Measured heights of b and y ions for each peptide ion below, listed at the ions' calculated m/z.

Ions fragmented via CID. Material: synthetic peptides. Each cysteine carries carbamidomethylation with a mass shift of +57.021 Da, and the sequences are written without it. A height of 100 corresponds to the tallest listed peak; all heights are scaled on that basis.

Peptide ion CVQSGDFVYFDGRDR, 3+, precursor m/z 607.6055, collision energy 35
[175.119] 1 y1 / [252.138] 1 y4^2 / [260.106] 16 b2 / [290.146] 1 y2 / [309.651] 1 y5^2 / [383.186] 1 y6^2 / [388.165] 7 b3 / [446.247] 1 y3 / [464.717] 1 y7^2 / [475.197] 4 b4
[503.268] 5 y4 / [514.251] 3 y8^2 / [532.218] 4 b5 / [587.786] 5 y9^2 / [618.295] 1 y5 / [645.299] 4 y10^2 / [647.245] 1 b6 / [673.810] 18 y11^2 / [717.326] 44 y12^2 / [765.364] 1 y6
[766.335] 1 b13^2 / [781.355] 100 y13^2 / [794.314] 1 b7 / [823.849] 3 b14^2 / [830.889] 3 y14^2 / [893.382] 1 b8 / [928.427] 2 y7 / [1027.496] 1 y8 / [1056.446] 1 b9 / [1174.564] 1 y9
[1318.541] 1 b11

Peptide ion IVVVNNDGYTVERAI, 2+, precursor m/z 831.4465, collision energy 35
[312.228] 22 b3 / [359.240] 22 y3 / [411.297] 13 b4 / [426.235] 4 y7^2 / [488.283] 66 y4 / [512.259] 2 y9^2 / [525.340] 9 b5 / [569.280] 1 y10^2 / [587.351] 34 y5 / [626.302] 7 y11^2
[639.382] 7 b6 / [675.836] 39 y12^2 / [688.399] 74 y6 / [725.370] 100 y13^2 / [730.381] 56 b13^2 / [754.409] 20 b7 / [765.899] 71 b14^2 / [774.904] 12 y14^2 / [811.431] 2 b8 / [851.462] 14 y7
[908.484] 45 y8 / [974.494] 19 b9 / [1023.511] 34 y9 / [1075.542] 13 b10 / [1137.553] 39 y10 / [1174.610] 20 b11 / [1251.596] 88 y11 / [1303.653] 13 b12 / [1350.665] 50 y12 / [1449.733] 21 y13
[1459.754] 1 b13 / [1548.802] 1 y14

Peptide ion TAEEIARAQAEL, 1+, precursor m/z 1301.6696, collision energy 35
[431.177] 2 b4 / [460.240] 1 y4 / [531.277] 1 y5 / [544.261] 3 b5 / [615.298] 4 b6 / [687.378] 6 y6 / [758.416] 12 y7 / [771.400] 25 b7 / [842.437] 8 b8 / [871.500] 58 y8
[970.495] 12 b9 / [1000.542] 76 y9 / [1041.532] 16 b10 / [1129.585] 8 y10 / [1170.575] 100 b11 / [1200.622] 8 y11

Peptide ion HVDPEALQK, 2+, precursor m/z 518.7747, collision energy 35
[147.113] 1 y1 / [225.111] 1 b4^2 / [237.135] 40 b2 / [275.171] 3 y2 / [325.151] 1 b6^2 / [343.198] 1 y6^2 / [352.162] 34 b3 / [381.693] 2 b7^2 / [388.255] 3 y3 / [400.711] 1 y7^2
[445.722] 1 b8^2 / [449.214] 1 b4 / [450.245] 1 y8^2 / [459.293] 12 y4 / [578.257] 10 b5 / [588.335] 1 y5 / [649.294] 14 b6 / [685.388] 79 y6 / [762.378] 14 b7 / [800.415] 100 y7
[890.437] 13 b8 / [899.483] 23 y8

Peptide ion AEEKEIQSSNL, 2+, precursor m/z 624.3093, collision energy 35
[201.087] 5 b2 / [246.145] 16 y2 / [294.137] 1 b5^2 / [330.130] 4 b3 / [333.177] 8 y3 / [414.709] 1 b7^2 / [420.209] 43 y4 / [458.225] 10 b4 / [501.741] 2 b9^2 / [524.269] 5 y9^2
[548.267] 40 y5 / [558.762] 34 b10^2 / [587.267] 11 b5 / [588.791] 4 y10^2 / [661.352] 8 y6 / [700.351] 59 b6 / [790.394] 6 y7 / [828.410] 100 b7 / [915.442] 19 b8 / [918.489] 5 y8
[1002.474] 24 b9 / [1047.532] 9 y9 / [1116.517] 3 b10 / [1176.574] 1 y10